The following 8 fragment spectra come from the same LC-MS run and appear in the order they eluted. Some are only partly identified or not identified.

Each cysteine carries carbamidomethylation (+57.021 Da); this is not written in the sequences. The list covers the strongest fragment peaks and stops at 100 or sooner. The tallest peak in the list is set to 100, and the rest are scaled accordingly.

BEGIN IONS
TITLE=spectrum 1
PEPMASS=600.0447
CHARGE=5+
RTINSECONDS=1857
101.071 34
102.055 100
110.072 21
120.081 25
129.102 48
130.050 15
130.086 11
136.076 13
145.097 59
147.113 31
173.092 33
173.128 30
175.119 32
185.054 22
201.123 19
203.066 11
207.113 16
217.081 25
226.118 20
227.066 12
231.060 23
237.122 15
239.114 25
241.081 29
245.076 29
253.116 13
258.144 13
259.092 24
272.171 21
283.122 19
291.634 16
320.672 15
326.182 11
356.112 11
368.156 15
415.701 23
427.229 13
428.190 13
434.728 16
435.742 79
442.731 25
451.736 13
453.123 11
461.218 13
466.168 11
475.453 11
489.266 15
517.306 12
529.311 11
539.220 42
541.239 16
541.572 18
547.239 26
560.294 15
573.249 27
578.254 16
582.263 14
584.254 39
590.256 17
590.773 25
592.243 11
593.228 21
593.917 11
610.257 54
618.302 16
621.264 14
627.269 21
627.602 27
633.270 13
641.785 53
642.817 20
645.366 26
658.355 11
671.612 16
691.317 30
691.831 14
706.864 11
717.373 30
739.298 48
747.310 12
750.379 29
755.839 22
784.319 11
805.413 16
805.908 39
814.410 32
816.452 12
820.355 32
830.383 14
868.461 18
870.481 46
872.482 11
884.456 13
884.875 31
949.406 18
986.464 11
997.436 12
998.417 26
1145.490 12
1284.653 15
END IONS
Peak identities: {"102.06": "imm. E", "610.26": "b6", "641.79": "y11 2+", "739.30": "b7", "539.22": "b5", "175.12": "y1", "820.36": "y14 2+", "884.88": "y15 2+", "691.32": "y12 2+", "573.25": "y10 2+", "547.24": "y14 3+", "998.42": "y17-NH3 2+", "239.11": "b2", "415.70": "y7 2+", "755.84": "y13 2+", "272.17": "y2", "110.07": "imm. H", "593.23": "b6-NH3", "949.41": "y16 2+", "590.26": "y15 3+", "671.61": "y17 3+", "368.16": "b3", "320.67": "y5-H2O 2+", "582.26": "a6", "428.19": "y11 3+", "633.27": "y16 3+", "461.22": "y12 3+", "1145.49": "y10", "592.24": "b6-H2O", "529.31": "y4", "658.36": "y5"}
Candidate: THENGAEEDDEEEEVHAEDGDEEKPR picked at isotope +1
Match confidence: very strong
Modifications: none; Cleavages seen: 18 of 25; Order taken from the database: T1-H2, N4-G5, E8-D9, A17-D19, G20-D21, E23-K24

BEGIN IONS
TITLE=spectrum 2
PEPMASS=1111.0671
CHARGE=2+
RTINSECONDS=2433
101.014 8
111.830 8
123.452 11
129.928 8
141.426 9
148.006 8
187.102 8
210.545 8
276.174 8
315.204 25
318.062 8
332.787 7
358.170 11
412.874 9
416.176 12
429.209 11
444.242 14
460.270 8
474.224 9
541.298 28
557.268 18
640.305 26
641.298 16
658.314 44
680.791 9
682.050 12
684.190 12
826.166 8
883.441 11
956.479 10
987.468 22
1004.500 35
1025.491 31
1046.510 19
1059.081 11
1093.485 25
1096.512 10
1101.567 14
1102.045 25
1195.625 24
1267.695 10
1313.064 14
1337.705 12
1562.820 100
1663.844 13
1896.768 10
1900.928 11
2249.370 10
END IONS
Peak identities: {"1562.82": "y18", "658.31": "b6", "1025.49": "b11", "541.30": "y5", "640.31": "b6-H2O", "315.20": "y3", "1102.05": "p-NH3 2+", "1195.63": "y13", "557.27": "b5", "641.30": "b6-NH3", "444.24": "y4", "1101.57": "p-H2O 2+", "1663.84": "y19", "1337.71": "y15", "416.18": "int. DAQT", "358.17": "b3", "883.44": "b9", "429.21": "b4"}
Candidate: NKDAQTPGAAAPAAAAATTPEPAK picked at isotope +1
Match confidence: strong
Modifications: none; Cleavages seen: 9 of 23; Order taken from the database: N1-D3, P7-A9, P12-T19, P22-K24

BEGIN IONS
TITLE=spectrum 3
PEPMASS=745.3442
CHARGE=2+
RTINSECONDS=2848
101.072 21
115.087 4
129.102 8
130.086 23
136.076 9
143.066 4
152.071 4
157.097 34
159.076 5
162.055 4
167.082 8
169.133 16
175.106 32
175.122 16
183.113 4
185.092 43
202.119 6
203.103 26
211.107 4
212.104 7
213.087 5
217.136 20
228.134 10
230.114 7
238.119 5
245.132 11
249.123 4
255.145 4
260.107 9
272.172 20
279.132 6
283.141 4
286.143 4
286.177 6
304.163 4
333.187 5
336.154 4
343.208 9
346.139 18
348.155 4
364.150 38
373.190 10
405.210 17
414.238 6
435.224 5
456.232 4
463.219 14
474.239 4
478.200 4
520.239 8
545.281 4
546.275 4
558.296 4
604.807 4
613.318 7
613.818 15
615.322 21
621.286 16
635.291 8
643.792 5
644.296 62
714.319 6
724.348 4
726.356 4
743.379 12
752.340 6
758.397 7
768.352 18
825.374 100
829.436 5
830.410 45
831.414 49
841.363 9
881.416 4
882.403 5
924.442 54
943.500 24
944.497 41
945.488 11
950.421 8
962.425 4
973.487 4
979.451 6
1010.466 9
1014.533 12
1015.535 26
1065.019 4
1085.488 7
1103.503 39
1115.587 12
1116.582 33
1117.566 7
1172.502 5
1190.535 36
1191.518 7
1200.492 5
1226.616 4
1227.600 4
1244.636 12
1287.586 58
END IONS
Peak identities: none
Candidate: unknown

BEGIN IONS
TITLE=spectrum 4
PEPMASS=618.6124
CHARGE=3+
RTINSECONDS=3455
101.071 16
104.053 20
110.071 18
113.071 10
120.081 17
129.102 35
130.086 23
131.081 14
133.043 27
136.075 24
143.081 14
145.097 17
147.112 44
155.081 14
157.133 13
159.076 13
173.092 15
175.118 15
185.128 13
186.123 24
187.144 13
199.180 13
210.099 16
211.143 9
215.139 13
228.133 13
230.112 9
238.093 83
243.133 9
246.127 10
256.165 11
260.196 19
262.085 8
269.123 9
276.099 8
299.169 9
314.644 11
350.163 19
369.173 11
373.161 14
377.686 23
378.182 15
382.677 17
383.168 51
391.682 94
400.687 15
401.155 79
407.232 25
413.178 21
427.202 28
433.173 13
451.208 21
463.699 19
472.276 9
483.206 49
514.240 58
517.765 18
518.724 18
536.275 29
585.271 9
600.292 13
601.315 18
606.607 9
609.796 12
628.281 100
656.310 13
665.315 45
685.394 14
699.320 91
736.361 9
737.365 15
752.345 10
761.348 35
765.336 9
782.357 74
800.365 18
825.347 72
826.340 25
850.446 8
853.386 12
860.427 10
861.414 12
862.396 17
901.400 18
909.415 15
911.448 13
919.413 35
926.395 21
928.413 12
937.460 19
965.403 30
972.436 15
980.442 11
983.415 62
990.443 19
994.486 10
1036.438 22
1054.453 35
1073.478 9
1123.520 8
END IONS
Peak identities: {"628.28": "b5", "391.68": "b7-H2O 2+", "699.32": "b6", "238.09": "b2", "401.16": "b3", "782.36": "b7-H2O", "825.35": "y6", "983.42": "y8", "514.24": "b4", "483.21": "y8-H2O 2+", "665.32": "y5", "147.11": "y1", "919.41": "y8-CH4SO", "761.35": "y6-CH4SO", "1054.45": "y9", "129.10": "y1-H2O", "965.40": "y8-H2O", "536.28": "y4", "427.20": "b8-H2O 2+", "133.04": "imm. C(cam)", "407.23": "y3", "136.08": "imm. Y", "130.09": "y1-NH3", "1036.44": "y9-H2O", "926.40": "y7", "413.18": "y6 2+", "104.05": "imm. M", "350.16": "b6 2+", "463.70": "y7 2+", "260.20": "y2", "518.72": "y9-H2O 2+", "601.32": "y5-CH4SO", "110.07": "imm. H", "800.37": "b7", "862.40": "y7-CH4SO", "145.10": "int. AT-CO", "210.10": "a2", "173.09": "int. AT", "400.69": "b7 2+", "131.08": "int. GT-CO", "155.08": "int. AT-H2O", "373.16": "a3", "228.13": "int. LN", "600.29": "a5", "159.08": "int. GT", "853.39": "b8-H2O", "314.64": "b5 2+", "472.28": "y4-CH4SO", "230.11": "int. TAG", "299.17": "int. LNA", "262.09": "int. TC"}
Candidate: [+43.0058]-GHYLNATAGTCEEM[+15.9949]LK
Match confidence: strong
Modifications: carbamylation on the N-terminus and oxidation on M14; Cleavages seen: 14 of 15; Species: Marchantia polymorpha; Order taken from the database: G1-H2

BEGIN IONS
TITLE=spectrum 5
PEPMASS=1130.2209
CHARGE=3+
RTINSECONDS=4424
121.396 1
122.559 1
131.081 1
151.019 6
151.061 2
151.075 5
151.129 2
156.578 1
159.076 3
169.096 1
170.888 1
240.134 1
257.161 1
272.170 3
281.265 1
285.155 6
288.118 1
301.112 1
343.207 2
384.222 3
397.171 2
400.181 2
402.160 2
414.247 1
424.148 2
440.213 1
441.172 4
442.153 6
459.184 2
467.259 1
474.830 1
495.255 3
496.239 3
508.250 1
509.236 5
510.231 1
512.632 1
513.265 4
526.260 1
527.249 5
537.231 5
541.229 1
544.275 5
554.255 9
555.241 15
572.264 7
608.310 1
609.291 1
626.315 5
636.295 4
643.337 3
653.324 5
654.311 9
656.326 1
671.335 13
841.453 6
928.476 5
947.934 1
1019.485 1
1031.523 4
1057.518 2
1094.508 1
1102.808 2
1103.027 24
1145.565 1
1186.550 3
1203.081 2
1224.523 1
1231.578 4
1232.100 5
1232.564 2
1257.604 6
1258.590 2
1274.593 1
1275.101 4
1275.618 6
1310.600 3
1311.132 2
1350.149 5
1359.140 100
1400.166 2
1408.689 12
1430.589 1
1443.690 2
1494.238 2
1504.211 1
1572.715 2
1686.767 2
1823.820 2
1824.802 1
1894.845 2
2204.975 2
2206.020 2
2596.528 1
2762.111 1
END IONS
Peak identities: {"1359.14": "y29 2+", "1103.03": "y23 2+", "555.24": "b6-NH3", "671.34": "b7", "1408.69": "y30 2+", "554.26": "b6-H2O", "654.31": "b7-NH3", "572.26": "b6", "1257.60": "y13", "442.15": "b5-NH3", "841.45": "y9", "285.16": "y6-NH3 2+", "928.48": "y10", "653.32": "b7-H2O", "1350.15": "y29-H2O 2+", "1231.58": "y26 2+", "1275.10": "y27 2+", "513.27": "int. PASGSI", "441.17": "b5-H2O", "643.34": "a7", "272.17": "y2", "1186.55": "y12", "384.22": "int. NGLV", "1310.60": "y28 2+", "159.08": "b2", "1686.77": "y17", "1057.52": "y11", "459.18": "b5", "1443.69": "y15", "1203.08": "y25 2+", "402.16": "b4", "343.21": "y3", "1823.82": "y18", "1400.17": "y30-NH3 2+", "400.18": "int. PASGS", "1894.85": "y19", "1572.72": "y16", "947.93": "y19 2+", "1094.51": "y23-NH3 2+", "288.12": "b3", "414.25": "y4", "301.11": "int. ENG", "656.33": "y7-NH3", "131.08": "a2", "240.13": "int. PAA", "169.10": "int. PA"}
Candidate: SAENGLVPASGSIPAAAAHNESVAEESPASATAAPR picked at isotope +1
Match confidence: very strong
Modifications: none; Cleavages seen: 24 of 35; Order taken from the database: S1-A2, S12-I13, P14-A17, S22-V23, P28-T32, P35-R36

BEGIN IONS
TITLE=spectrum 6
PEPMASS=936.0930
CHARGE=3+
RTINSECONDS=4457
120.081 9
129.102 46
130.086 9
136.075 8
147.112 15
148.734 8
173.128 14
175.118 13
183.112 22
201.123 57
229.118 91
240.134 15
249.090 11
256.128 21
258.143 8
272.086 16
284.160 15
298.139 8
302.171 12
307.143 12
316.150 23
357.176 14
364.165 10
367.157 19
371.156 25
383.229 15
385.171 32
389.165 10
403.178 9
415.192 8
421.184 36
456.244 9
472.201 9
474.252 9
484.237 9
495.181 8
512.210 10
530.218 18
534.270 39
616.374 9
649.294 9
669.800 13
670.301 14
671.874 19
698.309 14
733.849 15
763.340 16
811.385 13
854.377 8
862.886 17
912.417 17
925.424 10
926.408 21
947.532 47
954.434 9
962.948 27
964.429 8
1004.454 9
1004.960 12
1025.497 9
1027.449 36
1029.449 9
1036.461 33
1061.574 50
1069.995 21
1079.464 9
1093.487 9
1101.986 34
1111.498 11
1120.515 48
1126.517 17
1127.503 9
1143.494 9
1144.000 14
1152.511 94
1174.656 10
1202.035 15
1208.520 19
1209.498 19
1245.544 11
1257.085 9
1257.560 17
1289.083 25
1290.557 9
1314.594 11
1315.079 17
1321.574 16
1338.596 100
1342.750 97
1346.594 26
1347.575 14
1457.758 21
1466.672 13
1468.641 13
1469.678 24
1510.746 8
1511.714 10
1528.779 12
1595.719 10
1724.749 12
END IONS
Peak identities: {"1338.60": "y12", "1152.51": "y20 2+", "229.12": "b2", "201.12": "a2", "1120.52": "y20-CH4SO 2+", "129.10": "y1-H2O", "534.27": "y5", "1027.45": "y9", "421.18": "y4", "1101.99": "y19 2+", "1036.46": "y18 2+", "385.17": "b4-H2O", "962.95": "y17 2+", "1346.59": "y24 2+", "1289.08": "y23 2+", "316.15": "b3", "1070.00": "b19-H2O 2+", "926.41": "y8", "1126.52": "y10", "912.42": "y16 2+", "862.89": "y15 2+", "1321.57": "b12-H2O", "763.34": "y7", "240.13": "int. EK-H2O", "1202.04": "y21 2+", "147.11": "y1", "733.85": "y13 2+", "1144.00": "y20-NH3 2+", "670.30": "y12 2+ 13C", "669.80": "y12 2+", "1466.67": "y13", "1724.75": "y15", "307.14": "y2", "1245.54": "y22 2+", "249.09": "int. M[+15.9949]T", "1314.59": "y24-CH4SO 2+", "389.17": "int. DSSV", "1595.72": "y14", "364.17": "y3", "954.43": "y17-NH3 2+", "649.29": "y6", "403.18": "b4", "484.24": "b5-H2O", "1143.49": "y20-H2O 2+", "1093.49": "y19-NH3 2+", "1127.50": "b20-H2O 2+", "130.09": "y1-NH3", "136.08": "imm. Y", "258.14": "int. EK", "298.14": "b3-H2O", "854.38": "y15-NH3 2+"}
Candidate: IDSSVTMM[+15.9949]TVEEKPDVTYNDIGGCK picked at isotope +1
Match confidence: strong
Also possible: IDSSVTM[+15.9949]MTVEEKPDVTYNDIGGCK picked at isotope +1 [very weak]
Same sequence; the site is what is uncertain.
Modifications: oxidation on M8; Cleavages seen: 23 of 24; Species: Marchantia polymorpha; Order taken from the database: P14-D15

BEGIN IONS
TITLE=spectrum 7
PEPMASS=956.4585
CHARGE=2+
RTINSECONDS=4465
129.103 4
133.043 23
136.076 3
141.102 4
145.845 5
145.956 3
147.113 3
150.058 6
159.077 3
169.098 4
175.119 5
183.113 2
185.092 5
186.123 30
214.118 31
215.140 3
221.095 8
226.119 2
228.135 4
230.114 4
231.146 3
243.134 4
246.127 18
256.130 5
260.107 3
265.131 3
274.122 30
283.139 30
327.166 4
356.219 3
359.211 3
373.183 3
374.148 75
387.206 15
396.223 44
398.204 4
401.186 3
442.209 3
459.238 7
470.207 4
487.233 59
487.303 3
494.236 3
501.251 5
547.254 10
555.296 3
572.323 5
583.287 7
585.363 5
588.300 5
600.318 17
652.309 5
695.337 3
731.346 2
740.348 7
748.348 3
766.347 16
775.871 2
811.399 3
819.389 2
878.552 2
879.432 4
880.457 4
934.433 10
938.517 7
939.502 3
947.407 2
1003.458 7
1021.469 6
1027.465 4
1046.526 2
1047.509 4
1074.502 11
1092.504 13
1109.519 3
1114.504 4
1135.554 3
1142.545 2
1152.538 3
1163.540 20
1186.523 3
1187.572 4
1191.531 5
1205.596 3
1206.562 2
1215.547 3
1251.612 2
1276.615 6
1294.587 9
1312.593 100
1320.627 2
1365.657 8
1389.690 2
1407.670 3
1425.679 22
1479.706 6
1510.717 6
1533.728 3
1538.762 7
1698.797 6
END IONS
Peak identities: {"1312.59": "y14", "374.15": "b3", "487.23": "b4", "214.12": "b2", "274.12": "y3-H2O", "186.12": "a2", "283.14": "int. NPA", "133.04": "imm. C(cam)", "1425.68": "y15", "600.32": "b5", "387.21": "int. CII", "547.25": "y6", "1294.59": "y14-H2O", "221.10": "y2", "1365.66": "b13", "1538.76": "y16", "583.29": "b5-NH3", "459.24": "a4", "1698.80": "y17", "150.06": "y1", "256.13": "int. PAS", "572.32": "a5", "398.20": "int. PASAA", "169.10": "int. PA", "470.21": "b4-NH3", "230.11": "int. ASA", "327.17": "int. PASA", "141.10": "int. PA-CO", "1027.47": "y11", "494.24": "int. PTSAH", "1407.67": "y15-H2O", "260.11": "int. VC", "1215.55": "y13", "159.08": "int. SA", "1251.61": "b12"}
Candidate: NVCIIPTSAHGTNPASAAM
Match confidence: very strong
Modifications: only the fixed ones; Cleavages seen: 10 of 18; Species: Marchantia polymorpha; Order taken from the database: N1-V2, T7-S8, A9-T12, P14-A17

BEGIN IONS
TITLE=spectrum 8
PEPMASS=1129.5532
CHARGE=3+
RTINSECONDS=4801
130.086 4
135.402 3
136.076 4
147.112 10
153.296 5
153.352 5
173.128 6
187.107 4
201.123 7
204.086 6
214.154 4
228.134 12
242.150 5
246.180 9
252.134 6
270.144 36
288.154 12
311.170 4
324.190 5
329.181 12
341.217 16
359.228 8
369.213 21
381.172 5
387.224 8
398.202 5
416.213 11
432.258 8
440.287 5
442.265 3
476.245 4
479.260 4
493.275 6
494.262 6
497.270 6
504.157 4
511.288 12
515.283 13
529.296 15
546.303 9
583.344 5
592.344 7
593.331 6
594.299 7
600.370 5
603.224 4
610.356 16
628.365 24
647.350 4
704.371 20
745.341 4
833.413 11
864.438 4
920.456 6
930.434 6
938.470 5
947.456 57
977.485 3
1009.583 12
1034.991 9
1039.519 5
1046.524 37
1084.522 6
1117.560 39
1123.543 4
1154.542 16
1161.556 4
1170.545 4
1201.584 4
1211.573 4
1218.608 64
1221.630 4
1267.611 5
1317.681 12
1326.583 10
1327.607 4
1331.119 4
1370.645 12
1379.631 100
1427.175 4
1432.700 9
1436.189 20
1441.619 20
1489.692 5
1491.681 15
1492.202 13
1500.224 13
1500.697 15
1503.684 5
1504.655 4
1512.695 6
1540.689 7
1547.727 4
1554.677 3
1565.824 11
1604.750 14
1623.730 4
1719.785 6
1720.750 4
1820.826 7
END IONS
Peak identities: {"1218.61": "y11", "947.46": "y8", "1117.56": "y10", "1046.52": "y9", "270.14": "b3-H2O", "628.37": "b6", "369.21": "b4-H2O", "704.37": "y6", "1436.19": "y28 2+", "341.22": "int. VQL", "610.36": "b6-H2O", "1604.75": "y15", "515.28": "b5", "1500.22": "y29 2+", "288.15": "b3", "228.13": "int. VQ", "1370.65": "y27-H2O 2+", "1009.58": "b10", "329.18": "int. TVQ", "1317.68": "y12", "833.41": "y7", "416.21": "int. STVQ", "1565.82": "b16", "147.11": "y1", "1432.70": "y13", "246.18": "y2", "1034.99": "b21 2+", "546.30": "y4", "387.22": "b4", "359.23": "a4", "432.26": "y3", "1820.83": "y17", "201.12": "int. TV", "594.30": "int. PGARPD", "1719.79": "y16", "173.13": "int. TV-CO", "497.27": "b5-H2O", "1084.52": "b22 2+", "930.43": "y8-NH3", "600.37": "a6", "242.15": "int. QL", "187.11": "b2", "647.35": "y5", "1427.18": "y28-H2O 2+", "1201.58": "y11-NH3", "214.15": "int. QL-CO", "1331.12": "y26 2+", "1547.73": "y14", "311.17": "int. TVQ-H2O", "130.09": "y1-NH3", "1161.56": "b24-H2O 2+", "1123.54": "p-NH3 3+", "977.49": "b20 2+", "442.27": "int. TVQL"}
Candidate: VSTVQLPGARPDASSVTDGDDVTAVNEGTNWVK picked at isotope +1
Match confidence: very strong
Modifications: none; Cleavages seen: 24 of 32; Species: Marchantia polymorpha; Order taken from the database: V1-S2, G8-R10, P11-V16

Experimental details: Sample: Marchantia polymorpha. Thalli with rhizoids ground, urea/DTT extraction, chloroform-methanol precipitation, trypsin digest; pooled library SCX StageTip fractionation; EASY-nLC 1200 C18 nanoLC, Q Exactive Plus, data-dependent Top15 HCD. Sample details: run type: fraction series; material: thallus with rhizoids; pooled conditions: Tak-1, Tak-2, Mpfer-1, Mpmri-1; extract: strong cation exchange fractionation; fraction: SCX fraction 5. The peptides result from digestion with trypsin. Fragmentation by HCD; spectra measured on Q Exactive Plus.